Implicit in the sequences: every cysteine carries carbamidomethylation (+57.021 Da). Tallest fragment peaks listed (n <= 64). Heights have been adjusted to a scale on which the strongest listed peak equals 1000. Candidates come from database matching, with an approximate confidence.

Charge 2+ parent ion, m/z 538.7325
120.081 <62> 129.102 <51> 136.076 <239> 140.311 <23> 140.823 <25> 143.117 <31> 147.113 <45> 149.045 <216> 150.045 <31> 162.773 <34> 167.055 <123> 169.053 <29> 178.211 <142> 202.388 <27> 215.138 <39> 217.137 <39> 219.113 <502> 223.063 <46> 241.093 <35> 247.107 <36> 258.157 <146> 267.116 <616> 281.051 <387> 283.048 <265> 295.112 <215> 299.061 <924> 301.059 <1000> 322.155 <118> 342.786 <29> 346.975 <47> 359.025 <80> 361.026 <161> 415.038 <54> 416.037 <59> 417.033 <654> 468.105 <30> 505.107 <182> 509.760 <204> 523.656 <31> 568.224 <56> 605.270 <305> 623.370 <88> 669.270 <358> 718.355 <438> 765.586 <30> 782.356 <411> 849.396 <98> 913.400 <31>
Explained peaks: 136.076 (Imm-Y), 258.157 (y2-CH4SO), 267.116 (a2), 295.112 (b2), 322.155 (y2), 568.224 (y4), 605.270 (y5-CH4SO), 669.270 (y5), 718.355 (y6-CH4SO), 782.356 (y6), 849.396 (y7-CH4SO), 913.400 (y7)
Possible peptides: {"YMITMDM[Oxidation]R": "secure"}
PTMs: oxidation on M7 | Chemical formula: C44H73N11O14S3 | Precursor mass error: +0.4 ppm | Bond coverage: 5 of 7 | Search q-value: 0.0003 | Neutral mass: 1075.450 Da

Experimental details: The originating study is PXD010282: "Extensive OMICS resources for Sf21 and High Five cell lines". Organisms in this study: Spodoptera frugiperda and Trichoplusia ni. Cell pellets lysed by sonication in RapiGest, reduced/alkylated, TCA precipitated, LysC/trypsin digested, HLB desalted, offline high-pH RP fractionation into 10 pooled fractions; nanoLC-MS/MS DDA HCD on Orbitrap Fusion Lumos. Sample conditions: strain: High Five; material: cells; extract: tryptic peptides, high pH reversed-phase prefractionated; method: MaxQuant Andromeda peak list, HCD FTMS. The proteins underwent trypsin digestion. Where isotope peaks gave a fragment's charge, it was converted to its singly charged m/z.